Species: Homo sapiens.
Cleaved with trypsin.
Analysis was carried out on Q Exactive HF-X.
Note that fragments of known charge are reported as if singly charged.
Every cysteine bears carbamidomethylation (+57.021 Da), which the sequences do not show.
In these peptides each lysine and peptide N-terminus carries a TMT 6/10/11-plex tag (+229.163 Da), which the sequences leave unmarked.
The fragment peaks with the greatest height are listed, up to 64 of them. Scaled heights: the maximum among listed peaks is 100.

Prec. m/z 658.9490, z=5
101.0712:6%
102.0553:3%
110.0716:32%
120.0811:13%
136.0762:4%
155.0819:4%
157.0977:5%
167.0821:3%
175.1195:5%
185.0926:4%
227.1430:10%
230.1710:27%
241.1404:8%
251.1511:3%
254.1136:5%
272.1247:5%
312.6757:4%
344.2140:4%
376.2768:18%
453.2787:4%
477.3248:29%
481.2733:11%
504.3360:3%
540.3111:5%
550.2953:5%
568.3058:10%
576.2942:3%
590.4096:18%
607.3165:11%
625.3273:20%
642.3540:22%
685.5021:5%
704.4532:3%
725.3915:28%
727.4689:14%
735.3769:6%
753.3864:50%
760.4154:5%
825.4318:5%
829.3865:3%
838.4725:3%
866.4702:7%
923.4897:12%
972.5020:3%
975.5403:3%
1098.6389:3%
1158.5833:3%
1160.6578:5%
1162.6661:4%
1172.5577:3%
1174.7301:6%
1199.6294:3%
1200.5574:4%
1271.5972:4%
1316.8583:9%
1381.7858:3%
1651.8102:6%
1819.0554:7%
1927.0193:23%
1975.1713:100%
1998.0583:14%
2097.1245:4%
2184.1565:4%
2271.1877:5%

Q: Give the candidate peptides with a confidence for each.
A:
1. GGHSGQLGPSSVAPSFRPEDELEHLTK 99%

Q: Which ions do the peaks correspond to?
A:
| m/z | ion |
|---|---|
| 753.3864 | b6 |
| 110.0716 | immonium H |
| 477.3248 | y2 |
| 725.3915 | a6 |
| 230.1710 | cleaved tag |
| 1927.0193 | y14 |
| 625.3273 | b5 |
| 376.2768 | y1 |
| 590.4096 | y3 |
| 727.4689 | y4 |
| 1998.0583 | y15 |
| 120.0811 | immonium F |
| 923.4897 | b8 |
| 481.2733 | b3 |
| 607.3165 | b5-H2O |
| 568.3058 | b4 |
| 241.1404 | b3++ |
| 866.4702 | b7 |
| 101.0712 | immonium Q |
| 735.3769 | b6-H2O |
| 2271.1877 | y18 |
| 272.1247 | internal PSS |
| 254.1136 | internal PSS-H2O |
| 550.2953 | b4-H2O |
| 157.0977 | internal PS-CO |
| 540.3111 | a4 |
| 185.0926 | internal PS |
| 453.2787 | a3 |
| 155.0819 | internal GP |
| 2097.1245 | y16 |
| 344.2140 | b2 |
| 2184.1565 | y17 |
| 251.1511 | internal HL |
| 167.0821 | internal PS-H2O |
| 102.0553 | immonium E |
| 1098.6389 | y7 |
| 838.4725 | a7 |

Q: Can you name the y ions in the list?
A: y1, y2, y3, y4, y7, y14, y15, y16, y17 and y18.

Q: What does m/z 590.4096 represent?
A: The peak at m/z 590.4096 belongs to y3, i.e. the last 3 residues (LTK), charge 1+.